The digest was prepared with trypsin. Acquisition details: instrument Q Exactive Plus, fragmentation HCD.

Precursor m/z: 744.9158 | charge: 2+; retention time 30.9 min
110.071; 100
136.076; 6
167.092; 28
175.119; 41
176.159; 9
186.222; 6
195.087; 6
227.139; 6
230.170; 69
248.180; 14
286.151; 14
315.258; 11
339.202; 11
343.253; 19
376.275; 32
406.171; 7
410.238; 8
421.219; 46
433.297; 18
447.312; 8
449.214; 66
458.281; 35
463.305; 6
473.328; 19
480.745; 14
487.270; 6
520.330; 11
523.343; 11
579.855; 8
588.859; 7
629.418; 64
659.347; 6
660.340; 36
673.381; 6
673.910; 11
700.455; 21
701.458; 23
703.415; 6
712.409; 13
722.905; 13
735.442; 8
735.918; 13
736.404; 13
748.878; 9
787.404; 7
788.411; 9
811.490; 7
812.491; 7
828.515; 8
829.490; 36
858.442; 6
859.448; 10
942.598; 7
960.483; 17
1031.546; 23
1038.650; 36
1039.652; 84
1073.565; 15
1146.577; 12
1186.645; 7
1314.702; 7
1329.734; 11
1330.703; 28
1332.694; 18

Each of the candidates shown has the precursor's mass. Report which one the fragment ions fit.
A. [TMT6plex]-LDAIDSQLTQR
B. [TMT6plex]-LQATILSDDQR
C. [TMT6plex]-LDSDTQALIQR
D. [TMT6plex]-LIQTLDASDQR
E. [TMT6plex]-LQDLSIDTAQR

Answer C: [TMT6plex]-LDSDTQALIQR. For the b and y ions, the match counts are 7 for A, 5 for B, 11 for C, 5 for D and 5 for E.

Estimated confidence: very strong
Assignments: 175.119 -> y1, 230.170 -> cleaved tag, 286.151 -> y2-NH3, 315.258 -> a1, 343.253 -> b1, 458.281 -> b2, 660.340 -> b4, 736.404 -> p-NH3^2, 829.490 -> y7, 960.483 -> b7, 1031.546 -> y9, 1073.565 -> b8, 1146.577 -> y10, 1186.645 -> b9, 1314.702 -> b10